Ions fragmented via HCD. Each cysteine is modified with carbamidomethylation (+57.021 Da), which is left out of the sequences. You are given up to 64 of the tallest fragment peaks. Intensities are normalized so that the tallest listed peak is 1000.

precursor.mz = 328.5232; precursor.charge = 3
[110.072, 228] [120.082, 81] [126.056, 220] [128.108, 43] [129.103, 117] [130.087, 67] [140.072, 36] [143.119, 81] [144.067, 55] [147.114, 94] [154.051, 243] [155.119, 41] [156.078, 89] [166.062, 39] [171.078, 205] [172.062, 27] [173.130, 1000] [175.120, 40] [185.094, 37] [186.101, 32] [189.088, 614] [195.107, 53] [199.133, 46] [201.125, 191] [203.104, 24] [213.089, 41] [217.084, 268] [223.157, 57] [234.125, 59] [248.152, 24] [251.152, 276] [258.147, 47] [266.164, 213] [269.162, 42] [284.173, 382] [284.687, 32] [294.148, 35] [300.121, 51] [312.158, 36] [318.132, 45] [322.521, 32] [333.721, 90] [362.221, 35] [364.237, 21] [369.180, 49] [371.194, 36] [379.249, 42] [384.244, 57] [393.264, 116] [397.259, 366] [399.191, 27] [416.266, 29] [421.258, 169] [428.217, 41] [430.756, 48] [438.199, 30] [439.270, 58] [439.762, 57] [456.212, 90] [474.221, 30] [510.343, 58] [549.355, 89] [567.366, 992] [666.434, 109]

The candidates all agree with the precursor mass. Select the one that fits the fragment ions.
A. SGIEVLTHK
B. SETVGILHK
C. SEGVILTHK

Result: B, SETVGILHK.

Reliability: 99%
Fragment annotation:
Imm-H	110.072
y1-H2O	129.103
y1-NH3	130.087
y1	147.114
internal TV-CO	173.130
a2	189.088
y3^2	199.133
internal TV	201.125
b2	217.084
internal LH-CO	223.157
internal LH	251.152
internal TVG	258.147
y2-H2O	266.164
y2	284.173
b3-H2O	300.121
b3	318.132
precursor-H2O^3	322.521
y6^2	333.721
internal ILH	364.237
y3-H2O	379.249
y7^2	384.244
y3	397.259
b4-H2O	399.191
internal GILH	421.258
y8-H2O^2	439.762
b5-H2O	456.212
b5	474.221
y4	510.343
y5	567.366
y6	666.434